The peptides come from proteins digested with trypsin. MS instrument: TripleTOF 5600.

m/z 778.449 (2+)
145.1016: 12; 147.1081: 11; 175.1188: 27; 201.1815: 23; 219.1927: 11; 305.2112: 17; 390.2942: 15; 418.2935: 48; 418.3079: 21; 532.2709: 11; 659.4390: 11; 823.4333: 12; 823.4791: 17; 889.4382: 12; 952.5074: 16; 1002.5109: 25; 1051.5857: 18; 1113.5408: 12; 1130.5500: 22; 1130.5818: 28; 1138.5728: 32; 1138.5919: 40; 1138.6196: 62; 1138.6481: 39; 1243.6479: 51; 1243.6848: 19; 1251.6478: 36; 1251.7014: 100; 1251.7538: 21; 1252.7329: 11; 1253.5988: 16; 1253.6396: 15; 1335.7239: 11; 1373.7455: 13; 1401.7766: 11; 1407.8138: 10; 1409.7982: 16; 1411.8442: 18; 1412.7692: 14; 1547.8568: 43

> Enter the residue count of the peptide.
Peptide length = 11 residues.

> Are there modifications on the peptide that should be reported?
Yes, the following: an iTRAQ 8-plex tag on the N-terminus.

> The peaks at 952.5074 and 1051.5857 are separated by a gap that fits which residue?
The gap comes to 99.0783. The residue that fits is valine (V), residue mass 99.0684.

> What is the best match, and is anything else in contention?
[iTRAQ8plex]-LSVELTSSLFR [99%]

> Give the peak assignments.
175.1188 [y1] | 305.2112 [whole tag] | 390.2942 [a1] | 418.2935 [b1] | 823.4791 [y7] | 952.5074 [y8] | 1051.5857 [y9] | 1138.6196 [y10]

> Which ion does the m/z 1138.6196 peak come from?
Peak at m/z 1138.6196, assigned y10: the last 10 residues (SVELTSSLFR), charge 1+.

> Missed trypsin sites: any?
There are none.